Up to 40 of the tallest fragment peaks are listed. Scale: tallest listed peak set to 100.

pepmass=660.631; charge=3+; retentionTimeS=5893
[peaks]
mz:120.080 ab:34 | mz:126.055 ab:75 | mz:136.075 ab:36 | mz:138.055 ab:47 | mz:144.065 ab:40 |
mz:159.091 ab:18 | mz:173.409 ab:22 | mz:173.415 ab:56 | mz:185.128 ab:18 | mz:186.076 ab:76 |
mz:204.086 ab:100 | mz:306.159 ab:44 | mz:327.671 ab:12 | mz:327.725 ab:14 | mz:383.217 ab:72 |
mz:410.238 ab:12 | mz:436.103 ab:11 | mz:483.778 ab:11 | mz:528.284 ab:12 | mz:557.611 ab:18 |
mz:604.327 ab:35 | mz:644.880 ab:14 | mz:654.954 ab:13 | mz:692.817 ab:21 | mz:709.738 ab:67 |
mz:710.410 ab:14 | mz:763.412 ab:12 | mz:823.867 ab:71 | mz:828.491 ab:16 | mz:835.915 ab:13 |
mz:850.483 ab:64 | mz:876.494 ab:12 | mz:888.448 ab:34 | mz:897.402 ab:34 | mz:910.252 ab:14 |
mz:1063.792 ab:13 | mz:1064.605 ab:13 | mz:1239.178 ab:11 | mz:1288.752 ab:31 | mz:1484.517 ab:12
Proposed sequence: WFFDSSGGNGHALEHYR
Probability: 60%
Close rivals: none close
Marked peaks:
y15²⁺: 823.867
a2: 306.159
imm(Y): 136.075
imm(F): 120.080
y16²⁺: 897.402
y13²⁺: 692.817
imm(W): 159.091
parent-NH3³⁺: 654.954

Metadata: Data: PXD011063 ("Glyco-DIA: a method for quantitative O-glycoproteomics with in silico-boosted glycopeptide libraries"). Sample species: Homo sapiens. Serum digested with trypsin after RapiGest, reduction and alkylation; C18 cleanup; neuraminidase desialylation; Jacalin lectin weak affinity chromatography for T/Tn glycopeptides; high-pH fractionation; Orbitrap Fusion HCD DDA. Conditions of this sample: material: cells; extract: tryptic digest, VVA lectin enrichment (Tn glycopeptides). Enzymatic digestion was performed using trypsin. Mass spectrometer Orbitrap Fusion, fragmentation HCD.